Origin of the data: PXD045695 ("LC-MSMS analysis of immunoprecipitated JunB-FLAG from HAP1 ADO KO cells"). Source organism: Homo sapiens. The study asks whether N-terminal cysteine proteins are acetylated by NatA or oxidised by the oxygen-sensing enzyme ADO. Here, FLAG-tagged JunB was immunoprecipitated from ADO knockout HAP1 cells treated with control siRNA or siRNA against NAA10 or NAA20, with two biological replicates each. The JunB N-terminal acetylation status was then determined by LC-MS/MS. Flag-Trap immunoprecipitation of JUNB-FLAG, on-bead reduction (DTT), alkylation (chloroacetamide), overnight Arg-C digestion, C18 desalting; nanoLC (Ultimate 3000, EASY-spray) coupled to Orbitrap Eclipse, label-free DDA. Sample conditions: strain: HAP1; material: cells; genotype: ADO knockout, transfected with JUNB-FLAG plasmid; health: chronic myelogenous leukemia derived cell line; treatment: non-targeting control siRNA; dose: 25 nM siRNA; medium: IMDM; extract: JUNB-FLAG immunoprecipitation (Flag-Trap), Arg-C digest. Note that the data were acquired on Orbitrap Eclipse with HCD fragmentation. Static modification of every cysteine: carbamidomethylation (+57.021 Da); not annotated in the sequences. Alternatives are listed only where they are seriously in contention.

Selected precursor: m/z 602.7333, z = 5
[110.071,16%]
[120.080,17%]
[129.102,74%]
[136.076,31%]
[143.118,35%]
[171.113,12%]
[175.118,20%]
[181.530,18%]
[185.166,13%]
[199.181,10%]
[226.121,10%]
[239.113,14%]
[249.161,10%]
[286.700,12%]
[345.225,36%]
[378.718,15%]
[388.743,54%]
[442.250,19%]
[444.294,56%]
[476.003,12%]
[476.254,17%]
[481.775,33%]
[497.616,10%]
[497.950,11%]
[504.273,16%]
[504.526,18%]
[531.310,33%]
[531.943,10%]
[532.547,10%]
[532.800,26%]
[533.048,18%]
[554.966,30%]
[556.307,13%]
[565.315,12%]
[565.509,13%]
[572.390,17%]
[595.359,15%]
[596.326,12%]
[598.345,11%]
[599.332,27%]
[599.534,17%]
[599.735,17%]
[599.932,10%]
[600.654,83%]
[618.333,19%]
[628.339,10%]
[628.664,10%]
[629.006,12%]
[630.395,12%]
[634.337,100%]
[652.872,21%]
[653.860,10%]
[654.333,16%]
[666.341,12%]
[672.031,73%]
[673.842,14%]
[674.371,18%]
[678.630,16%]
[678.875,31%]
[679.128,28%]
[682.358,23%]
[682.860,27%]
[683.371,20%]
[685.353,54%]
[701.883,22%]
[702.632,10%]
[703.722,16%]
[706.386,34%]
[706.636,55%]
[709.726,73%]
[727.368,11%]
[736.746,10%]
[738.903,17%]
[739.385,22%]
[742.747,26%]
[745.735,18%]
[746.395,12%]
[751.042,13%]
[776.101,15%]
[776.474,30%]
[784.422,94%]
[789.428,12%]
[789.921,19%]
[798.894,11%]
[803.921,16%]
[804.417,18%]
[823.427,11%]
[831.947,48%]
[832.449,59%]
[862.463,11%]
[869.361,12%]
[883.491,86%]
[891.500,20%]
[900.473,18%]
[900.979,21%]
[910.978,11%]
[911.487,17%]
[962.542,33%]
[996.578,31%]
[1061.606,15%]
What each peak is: 175.12 is y1; 345.23 is y3; 444.29 is y4; 572.39 is y5; 286.70 is y5 2+; 776.47 is y7; 388.74 is y7 2+; 891.50 is y8; 962.54 is y9; 481.78 is y9 2+; 1061.61 is y10; 531.31 is y10 2+; 595.36 is y11 2+; 652.87 is y12 2+; 497.62 is y14 3+; 831.95 is y16 2+; 554.97 is y16 3+; 900.47 is y17 2+; 600.65 is y17 3+; 634.34 is y18 3+; 672.03 is y19 3+; 709.73 is y20 3+; 742.75 is y21 3+; 171.11 is b2; 556.31 is b5; 685.35 is b6; 784.42 is b7; 883.49 is b8; 442.25 is b8 2+; 996.58 is b9; 803.92 is b15 2+; 910.98 is b17 2+; 683.37 is b19 3+; 823.43 is y16-NH3 2+; 143.12 is a2; 599.33 is parent-NH3 5+; 239.11 is internal TH; 110.07 is H immonium; 120.08 is F immonium; 497.95 is y14 3+ iso1; 599.53 is parent-NH3 5+ iso1; 599.74 is parent-NH3 5+ iso2; 599.93 is parent-NH3 5+ iso3; 804.42 is b15 2+ iso1; 832.45 is y16 2+ iso1; 900.98 is y17 2+ iso1; 911.49 is b17 2+ iso1
Suggested sequence: GLQKEEVVLLTHGDSVDKVADGFKVVAR
Est. probability: 0.99
Modified residues: none | Chemical formula: C133H221N37O42 | Theoretical neutral mass: 3008.6295 Da | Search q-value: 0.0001 | From protein: GMP synthase [glutamine-hydrolyzing] (GMPS, P49915) | Position in protein: 142-169 | Taxon: Homo sapiens | Precursor neutral mass: 3008.630 Da | Order taken from the database: G1-L2, Q3-E5, G13-D14, G22-F23, V26-A27